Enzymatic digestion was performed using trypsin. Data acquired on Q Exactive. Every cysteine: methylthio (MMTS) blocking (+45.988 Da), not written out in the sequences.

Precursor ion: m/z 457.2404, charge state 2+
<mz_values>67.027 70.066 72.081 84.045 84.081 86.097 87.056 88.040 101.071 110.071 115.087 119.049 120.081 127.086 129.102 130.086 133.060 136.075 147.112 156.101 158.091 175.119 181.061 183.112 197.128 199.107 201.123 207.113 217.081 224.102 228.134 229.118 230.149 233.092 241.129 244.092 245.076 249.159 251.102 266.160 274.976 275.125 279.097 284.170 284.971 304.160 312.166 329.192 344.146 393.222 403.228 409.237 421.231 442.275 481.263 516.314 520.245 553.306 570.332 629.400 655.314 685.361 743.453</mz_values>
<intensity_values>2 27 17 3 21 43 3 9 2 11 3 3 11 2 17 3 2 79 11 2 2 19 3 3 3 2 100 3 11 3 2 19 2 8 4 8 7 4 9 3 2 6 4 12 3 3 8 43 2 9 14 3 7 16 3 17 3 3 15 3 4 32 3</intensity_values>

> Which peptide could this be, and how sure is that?
1) DIDQIPGR, secure, 99%

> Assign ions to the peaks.
- a2, 201.123
- y3, 329.192
- immonium L/I, 86.097
- y6, 685.361
- immonium P, 70.066
- y1, 175.119
- b2, 229.118
- y4, 442.275
- y5, 570.332
- a1, 88.040
- int. DQ, 244.092
- y3-NH3, 312.166
- y5-NH3, 553.306
- immonium Q-NH3, 84.045
- y1-NH3, 158.091
- b3, 344.146
- immonium Q, 101.071

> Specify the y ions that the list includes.
y1, y3, y4, y5 and y6.

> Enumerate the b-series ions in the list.
b2 and b3.